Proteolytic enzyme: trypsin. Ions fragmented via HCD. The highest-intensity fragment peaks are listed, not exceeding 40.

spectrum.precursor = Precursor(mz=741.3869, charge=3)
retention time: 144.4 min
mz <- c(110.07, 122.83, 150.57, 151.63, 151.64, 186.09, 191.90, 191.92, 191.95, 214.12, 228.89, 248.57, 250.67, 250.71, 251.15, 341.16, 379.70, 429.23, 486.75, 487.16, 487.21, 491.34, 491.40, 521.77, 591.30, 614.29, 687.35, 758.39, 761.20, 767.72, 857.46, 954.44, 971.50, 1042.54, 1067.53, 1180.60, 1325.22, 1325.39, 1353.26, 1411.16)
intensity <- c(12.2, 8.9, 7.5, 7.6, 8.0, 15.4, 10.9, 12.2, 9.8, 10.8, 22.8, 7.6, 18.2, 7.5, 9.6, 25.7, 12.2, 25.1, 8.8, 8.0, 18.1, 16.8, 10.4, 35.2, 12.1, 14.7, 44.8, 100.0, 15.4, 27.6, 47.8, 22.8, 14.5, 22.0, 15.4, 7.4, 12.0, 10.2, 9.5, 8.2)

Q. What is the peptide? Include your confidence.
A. [TMT6plex]-NIDDAVNALIAEYHLHQG [high]

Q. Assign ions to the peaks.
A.
110.07 imm. H
186.09 y2-H2O
214.12 internal VN
251.15 internal HL
341.16 y3
591.30 y5
687.35 b4
758.39 b5
857.46 b6
954.44 y8
971.50 b7
1042.54 b8
1067.53 y9